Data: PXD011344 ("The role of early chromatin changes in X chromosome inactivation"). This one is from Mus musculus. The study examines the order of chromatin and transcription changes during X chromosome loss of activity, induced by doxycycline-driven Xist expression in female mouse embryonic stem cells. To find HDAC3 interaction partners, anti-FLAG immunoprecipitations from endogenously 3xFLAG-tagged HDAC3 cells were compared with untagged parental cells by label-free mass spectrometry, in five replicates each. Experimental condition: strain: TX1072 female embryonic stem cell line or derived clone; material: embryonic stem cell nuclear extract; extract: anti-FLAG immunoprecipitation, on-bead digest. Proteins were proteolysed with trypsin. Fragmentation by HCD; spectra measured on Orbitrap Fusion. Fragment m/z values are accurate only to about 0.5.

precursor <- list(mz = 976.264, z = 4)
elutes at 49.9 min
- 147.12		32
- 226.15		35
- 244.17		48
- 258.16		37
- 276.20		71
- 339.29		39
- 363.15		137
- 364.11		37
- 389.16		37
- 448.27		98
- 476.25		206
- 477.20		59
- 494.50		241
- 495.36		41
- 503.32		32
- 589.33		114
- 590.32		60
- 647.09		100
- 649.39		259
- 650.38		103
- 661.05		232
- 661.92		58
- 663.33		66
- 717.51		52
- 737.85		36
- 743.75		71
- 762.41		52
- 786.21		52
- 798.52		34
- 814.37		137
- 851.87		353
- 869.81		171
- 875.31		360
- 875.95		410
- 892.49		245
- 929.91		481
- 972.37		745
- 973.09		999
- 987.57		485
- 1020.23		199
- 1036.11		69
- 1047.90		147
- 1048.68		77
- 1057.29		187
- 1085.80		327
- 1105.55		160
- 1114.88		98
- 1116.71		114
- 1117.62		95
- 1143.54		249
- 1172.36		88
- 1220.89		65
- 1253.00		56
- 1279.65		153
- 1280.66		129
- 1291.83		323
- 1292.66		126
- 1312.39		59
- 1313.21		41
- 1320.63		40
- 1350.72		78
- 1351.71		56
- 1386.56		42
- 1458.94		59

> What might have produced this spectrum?
[Gln->pyro-Glu]-QNHILKQPALGHPGQRPDKEPNLAYEPQLPYIEK (very strong)

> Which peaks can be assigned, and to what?
147.12 -> y1+; 226.15 -> b2+; 258.16 -> y2-H2O+; 276.20 -> y2+; 363.15 -> b3+; 364.11 -> b3+ iso1; 389.16 -> y3+; 448.27 -> a4+; 476.25 -> b4+; 477.20 -> b4+ iso1; 494.50 -> y8++; 589.33 -> b5+; 649.39 -> y5+; 650.38 -> y5+ iso1; 661.05 -> b12++; 717.51 -> b6+; 762.41 -> y6+; 851.87 -> b23+++; 875.31 -> b24+++; 929.91 -> b25+++; 987.57 -> y8+; 1020.23 -> y27+++; 1047.90 -> b28+++; 1105.55 -> y29+++ or b20-H2O++; 1114.88 -> b20++; 1116.71 -> y9+; 1117.62 -> y9+ iso1; 1279.65 -> y10+; 1280.66 -> y10+ iso1; 1291.83 -> y22++; 1312.39 -> b24++; 1320.63 -> b12+; 1350.72 -> y11+; 1351.71 -> y11+ iso1

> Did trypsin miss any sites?
2 missed, following K6 and K19.

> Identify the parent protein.
Tight junction protein 1 (Tjp1, P39447), residues 1015 to 1048.